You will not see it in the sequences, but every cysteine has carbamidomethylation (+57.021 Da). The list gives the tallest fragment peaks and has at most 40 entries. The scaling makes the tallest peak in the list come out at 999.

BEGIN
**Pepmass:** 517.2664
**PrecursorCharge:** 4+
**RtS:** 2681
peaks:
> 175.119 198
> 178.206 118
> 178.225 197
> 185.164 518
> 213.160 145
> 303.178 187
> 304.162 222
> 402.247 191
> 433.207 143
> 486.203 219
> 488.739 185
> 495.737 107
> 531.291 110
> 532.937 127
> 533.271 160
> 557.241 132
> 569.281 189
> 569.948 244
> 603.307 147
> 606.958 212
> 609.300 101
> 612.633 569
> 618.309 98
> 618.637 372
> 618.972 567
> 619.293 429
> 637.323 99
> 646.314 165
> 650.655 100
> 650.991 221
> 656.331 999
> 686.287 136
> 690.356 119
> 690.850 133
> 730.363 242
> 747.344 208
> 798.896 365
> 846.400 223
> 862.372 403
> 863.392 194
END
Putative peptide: VLEQHK(gg)LNKDQWEER
P(correct): 98%
Mods: a diglycine remnant of ubiquitin on K6
Elemental formula: C89H140N28O29
Monoisotopic mass: 2065.0341 Da
Precursor mass error: +1.2 ppm
Matched intensity: 56%
Cleavages seen: 12 of 14
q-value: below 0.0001
Protein match: Moesin (MSN, P26038)
Residues: 157-171
Protein's organism: Homo sapiens
Observed mass: 2065.036 Da
Peak annotations: 175.119 = y1, 185.164 = a2, 213.160 = b2, 304.162 = y2, 433.207 = y3, 495.737 = y7^2, 532.937 = y11^3, 533.271 = y11^3 M+1, 609.300 = y9^2, 618.637 = y13^3, 618.972 = y13^3 M+1, 619.293 = y4, 656.331 = y14^3, 730.363 = y10^2, 747.344 = y5, 798.896 = y11^2, 862.372 = y6

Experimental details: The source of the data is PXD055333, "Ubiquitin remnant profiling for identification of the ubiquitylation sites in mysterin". The analysed material came from Homo sapiens. Sample conditions: strain: HEK293T; material: cells; extract: K-ε-GG ubiquitin remnant peptide enrichment. Digestion: trypsin. Note that the data were acquired on Orbitrap Fusion Lumos with HCD fragmentation.